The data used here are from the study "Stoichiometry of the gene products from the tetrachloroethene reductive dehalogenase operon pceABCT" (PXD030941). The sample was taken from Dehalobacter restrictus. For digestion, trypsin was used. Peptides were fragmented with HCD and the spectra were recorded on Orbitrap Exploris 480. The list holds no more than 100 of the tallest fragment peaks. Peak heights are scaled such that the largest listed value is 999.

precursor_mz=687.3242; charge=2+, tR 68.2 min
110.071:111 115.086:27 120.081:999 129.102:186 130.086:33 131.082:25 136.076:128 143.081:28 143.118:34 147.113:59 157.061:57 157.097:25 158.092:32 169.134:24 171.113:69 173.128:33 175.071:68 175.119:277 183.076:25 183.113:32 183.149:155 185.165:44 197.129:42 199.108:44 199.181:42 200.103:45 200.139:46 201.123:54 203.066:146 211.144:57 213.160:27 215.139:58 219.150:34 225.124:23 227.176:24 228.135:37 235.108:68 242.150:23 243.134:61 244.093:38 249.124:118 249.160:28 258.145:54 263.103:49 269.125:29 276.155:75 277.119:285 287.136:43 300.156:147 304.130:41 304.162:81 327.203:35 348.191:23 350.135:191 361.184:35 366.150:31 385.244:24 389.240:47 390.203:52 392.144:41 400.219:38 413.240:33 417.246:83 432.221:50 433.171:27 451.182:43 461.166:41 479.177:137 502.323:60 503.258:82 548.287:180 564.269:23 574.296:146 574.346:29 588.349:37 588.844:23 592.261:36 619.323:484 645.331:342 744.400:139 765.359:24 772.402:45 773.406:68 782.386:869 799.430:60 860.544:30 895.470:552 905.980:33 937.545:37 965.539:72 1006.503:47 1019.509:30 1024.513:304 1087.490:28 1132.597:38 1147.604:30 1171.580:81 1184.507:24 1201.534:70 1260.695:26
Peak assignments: 175.12 y1 +R | 304.16 y2 +E | 417.25 y3 +I | 548.29 y4 +M | 619.32 y5 +A | 782.39 y6 +Y | 895.47 y7 +L | 1024.51 y8 +E | 1171.58 y9 +F | 203.07 b2 +SD | 350.14 b3 +F | 479.18 b4 +E | 592.26 b5 +L | 158.09 y1-17 | 287.14 y2-17 | 400.22 y3-17 | 765.36 y6-17 | 1006.50 y8-18 | 461.17 b4-18 | 175.07 a2 | 451.18 a4 | 564.27 a5 | 215.14 int(EL-28) | 225.12 int(EL-18) | 235.11 int(YA) | 243.13 int(EL) | 249.12 int(FE-28) | 263.10 int(DF) | 277.12 int(FE) | 348.19 int(LYA) | 366.15 int(YAM) | 390.20 int(FEL) | 392.14 int(DFE) | 120.08 imm. F | 136.08 imm. Y
Proposed sequence: SDFELYAMIER (prob. 99%)
PTMs: none
Theoretical neutral mass: 1372.6333 Da
Error: +0.4 ppm
Matched intensity: 62%
Backbone bonds with an ion: 9 of 10
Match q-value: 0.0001
Protein match: Citrate synthase (GQ588_13900, A0A857DNS5)
Protein positions: 360-370
Organism: Dehalobacter restrictus
Observed mass: 1372.634 Da